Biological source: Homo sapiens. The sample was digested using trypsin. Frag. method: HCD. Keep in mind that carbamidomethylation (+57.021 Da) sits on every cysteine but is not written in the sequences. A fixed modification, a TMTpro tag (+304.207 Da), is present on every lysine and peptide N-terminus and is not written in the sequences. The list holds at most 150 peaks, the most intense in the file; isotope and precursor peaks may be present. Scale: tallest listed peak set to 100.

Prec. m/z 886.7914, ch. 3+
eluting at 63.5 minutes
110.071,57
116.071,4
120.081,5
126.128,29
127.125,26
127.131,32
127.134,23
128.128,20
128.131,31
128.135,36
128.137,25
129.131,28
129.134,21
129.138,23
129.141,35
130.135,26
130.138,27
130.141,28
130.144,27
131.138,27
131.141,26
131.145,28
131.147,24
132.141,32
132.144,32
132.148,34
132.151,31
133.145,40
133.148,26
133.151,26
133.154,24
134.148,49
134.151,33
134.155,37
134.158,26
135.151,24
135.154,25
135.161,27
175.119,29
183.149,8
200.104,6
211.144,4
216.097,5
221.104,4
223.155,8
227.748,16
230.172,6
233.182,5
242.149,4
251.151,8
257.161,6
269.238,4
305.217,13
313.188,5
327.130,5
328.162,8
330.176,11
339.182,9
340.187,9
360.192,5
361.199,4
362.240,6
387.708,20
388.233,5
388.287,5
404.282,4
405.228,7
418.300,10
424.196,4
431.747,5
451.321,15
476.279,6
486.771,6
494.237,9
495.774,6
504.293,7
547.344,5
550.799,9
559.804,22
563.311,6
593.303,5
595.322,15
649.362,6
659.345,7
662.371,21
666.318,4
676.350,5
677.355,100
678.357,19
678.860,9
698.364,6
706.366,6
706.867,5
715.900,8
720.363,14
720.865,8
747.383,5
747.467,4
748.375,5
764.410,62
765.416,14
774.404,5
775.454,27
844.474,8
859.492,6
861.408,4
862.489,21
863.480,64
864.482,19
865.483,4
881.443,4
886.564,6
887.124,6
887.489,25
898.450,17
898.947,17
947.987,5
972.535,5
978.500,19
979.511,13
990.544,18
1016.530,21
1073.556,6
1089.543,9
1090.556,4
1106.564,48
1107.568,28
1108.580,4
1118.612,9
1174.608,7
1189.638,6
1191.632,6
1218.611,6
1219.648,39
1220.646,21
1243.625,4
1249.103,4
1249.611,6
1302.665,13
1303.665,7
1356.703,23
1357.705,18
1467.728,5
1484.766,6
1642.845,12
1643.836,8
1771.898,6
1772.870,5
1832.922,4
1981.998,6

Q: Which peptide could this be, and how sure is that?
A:
1) GGGSNPLEGTQHLQDVPYVMVR - very strong

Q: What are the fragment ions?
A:
| m/z | ion |
|---|---|
| 110.071 | imm. H |
| 126.128 | tag reporter |
| 127.125 | tag reporter |
| 127.131 | tag reporter |
| 127.134 | tag reporter |
| 128.128 | tag reporter |
| 128.131 | tag reporter |
| 128.135 | tag reporter |
| 128.137 | tag reporter |
| 129.131 | tag reporter |
| 129.134 | tag reporter |
| 129.138 | tag reporter |
| 129.141 | tag reporter |
| 130.135 | tag reporter |
| 130.138 | tag reporter |
| 130.141 | tag reporter |
| 130.144 | tag reporter |
| 131.138 | tag reporter |
| 131.141 | tag reporter |
| 131.145 | tag reporter |
| 131.147 | tag reporter |
| 132.141 | tag reporter |
| 132.144 | tag reporter |
| 132.148 | tag reporter |
| 132.151 | tag reporter |
| 133.145 | tag reporter |
| 133.148 | tag reporter |
| 133.151 | tag reporter |
| 133.154 | tag reporter |
| 134.148 | tag reporter |
| 134.151 | tag reporter |
| 134.155 | tag reporter |
| 134.158 | tag reporter |
| 135.151 | tag reporter |
| 135.154 | tag reporter |
| 135.161 | tag reporter |
| 175.119 | y1 |
| 183.149 | int. PL-CO |
| 211.144 | int. PL |
| 223.155 | int. HL-CO |
| 242.149 | int. LQ |
| 251.151 | int. HL |
| 257.161 | y2-NH3 |
| 305.217 | tag ion |
| 340.187 | int. PLE |
| 360.192 | int. VPY |
| 362.240 | b1 |
| 405.228 | y3 |
| 424.196 | int. GTQH |
| 476.279 | b3 |
| 494.237 | int. HLQD |
| 504.293 | y4 |
| 563.311 | b4 |
| 649.362 | a5 |
| 659.345 | b5-H2O |
| 677.355 | b5 |
| 678.357 | b5 M+1 |
| 720.363 | b12++ |
| 720.865 | b12++ M+1 |
| 747.383 | y6-NH3 |
| 764.410 | y6 |
| 765.416 | y6 M+1 |
| 774.404 | b6 |
| 863.480 | y7 |
| 864.482 | y7 M+1 |
| 865.483 | y7 M+2 |
| 898.450 | b15++ |
| 898.947 | b15++ M+1 |
| 947.987 | b16++ |
| 978.500 | y8 |
| 979.511 | y8 M+1 |
| 1016.530 | b8 |
| 1073.556 | b9 |
| 1089.543 | y9-NH3 |
| 1090.556 | y9-NH3 M+1 |
| 1106.564 | y9 |
| 1107.568 | y9 M+1 |
| 1108.580 | y9 M+2 |
| 1174.608 | b10 |
| 1219.648 | y10 |
| 1220.646 | y10 M+1 |
| 1302.665 | b11 |
| 1303.665 | b11 M+1 |
| 1356.703 | y11 |
| 1357.705 | y11 M+1 |
| 1467.728 | y12-NH3 |
| 1484.766 | y12 |
| 1642.845 | y14 |
| 1643.836 | y14 M+1 |
| 1771.898 | y15 |
| 1981.998 | y17 |

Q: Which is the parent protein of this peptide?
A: Desmoglein-2 (DSG2, Q14126), residues 996 to 1017.

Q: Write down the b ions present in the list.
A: b1, b3, b4, b5, b6, b8, b9, b10, b11, b12, b15 and b16.